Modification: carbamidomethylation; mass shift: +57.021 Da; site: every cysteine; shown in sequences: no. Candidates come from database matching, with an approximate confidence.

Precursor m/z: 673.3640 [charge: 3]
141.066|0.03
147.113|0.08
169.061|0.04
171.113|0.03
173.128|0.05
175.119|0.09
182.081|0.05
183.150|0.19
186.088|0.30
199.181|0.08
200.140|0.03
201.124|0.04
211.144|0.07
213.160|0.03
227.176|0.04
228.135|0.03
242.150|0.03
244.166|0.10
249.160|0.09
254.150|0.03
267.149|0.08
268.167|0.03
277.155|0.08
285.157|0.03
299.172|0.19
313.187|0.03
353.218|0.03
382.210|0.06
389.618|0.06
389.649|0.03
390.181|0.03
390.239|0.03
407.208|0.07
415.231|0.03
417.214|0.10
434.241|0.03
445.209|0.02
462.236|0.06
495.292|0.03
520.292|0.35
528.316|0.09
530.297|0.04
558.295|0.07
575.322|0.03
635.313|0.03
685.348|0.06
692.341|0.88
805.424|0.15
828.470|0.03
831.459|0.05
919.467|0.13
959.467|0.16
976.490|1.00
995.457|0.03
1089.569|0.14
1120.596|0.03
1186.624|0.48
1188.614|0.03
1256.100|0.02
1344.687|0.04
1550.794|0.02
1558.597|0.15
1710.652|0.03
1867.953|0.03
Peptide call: ANLYLVGTPIGNLGDITMR [99%]
PTMs: none; Elemental formula: C89H148N24O27S; Theoretical neutral mass: 2017.0666 Da; Mass error: +1.7 ppm; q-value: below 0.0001; Protein: Ribosomal RNA small subunit methyltransferase I (rsmI, A0AAF1DBF5); Position in protein: 2-20; Residues whose order the peaks leave open: A1-N2, G7-T8, T17-M18
Identified fragments:
b2-NH3 169.061
internal-IG 171.113
y1 175.119
internal-PI-CO 183.150
b2 186.088
internal-NL-CO 200.140
internal-PI 211.144
internal-LV 213.160
internal-NL 228.135
internal-LY-CO 249.160
internal-PIG 268.167
internal-LY 277.155
internal-IGN 285.157
b3 299.172
internal-PIGN 382.210
y3-NH3 390.181
internal-LYL 390.239
y3 407.208
a4 434.241
b4-NH3 445.209
b4 462.236
internal-PIGNL 495.292
y4 520.292
b5-NH3 558.295
b5 575.322
y5 635.313
y6 692.341
y7 805.424
y8 919.467
y9-NH3 959.467
y9 976.490
y10 1089.569
y11 1186.624
y13 1344.687

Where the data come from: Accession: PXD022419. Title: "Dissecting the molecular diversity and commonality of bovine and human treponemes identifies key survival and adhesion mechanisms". Protein digestion was performed with trypsin. Instrument: Q Exactive.